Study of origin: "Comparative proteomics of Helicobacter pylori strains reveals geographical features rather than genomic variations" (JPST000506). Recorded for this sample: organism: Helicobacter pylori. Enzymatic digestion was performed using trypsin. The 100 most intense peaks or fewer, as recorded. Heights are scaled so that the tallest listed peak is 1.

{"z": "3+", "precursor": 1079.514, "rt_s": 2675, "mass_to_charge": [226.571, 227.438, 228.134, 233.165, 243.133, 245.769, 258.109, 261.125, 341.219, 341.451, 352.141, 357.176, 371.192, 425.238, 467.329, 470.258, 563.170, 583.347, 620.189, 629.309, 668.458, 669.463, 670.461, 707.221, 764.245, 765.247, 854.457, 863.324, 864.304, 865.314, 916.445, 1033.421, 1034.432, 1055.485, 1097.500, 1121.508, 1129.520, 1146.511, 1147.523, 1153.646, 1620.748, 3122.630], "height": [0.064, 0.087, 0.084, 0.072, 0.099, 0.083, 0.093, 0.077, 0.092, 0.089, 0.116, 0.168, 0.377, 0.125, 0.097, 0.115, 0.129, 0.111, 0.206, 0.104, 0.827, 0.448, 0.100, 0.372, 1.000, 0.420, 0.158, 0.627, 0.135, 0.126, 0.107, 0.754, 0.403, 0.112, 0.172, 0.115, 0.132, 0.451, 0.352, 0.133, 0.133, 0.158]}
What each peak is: internal EI = 243.133, b3 = 258.109, b4 = 371.192, b5 = 470.258, y4 = 563.170, b6 = 583.347, y5 = 620.189, y6 = 707.221, y7 = 764.245, y7 13C = 765.247, y8 = 863.324, y10 = 1033.421, y10 13C = 1034.432, y11 = 1146.511, y11 13C = 1147.523
Interpretation: GAEIVLDGTEYMVLELEDILGIVGSGSC[Carbamidomethyl]C[Carbamidomethyl]H
Conf.: 90%
Modified residues: carbamidomethylation on C28 and carbamidomethylation on C29
Molecular formula: C138H222N34O49S3
Cleavages seen: 11 of 29
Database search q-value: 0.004
Specificity: one end was not made by the enzyme
Residues whose order the peaks leave open: G1-E3, D7-I19, G21-I22, S27-H30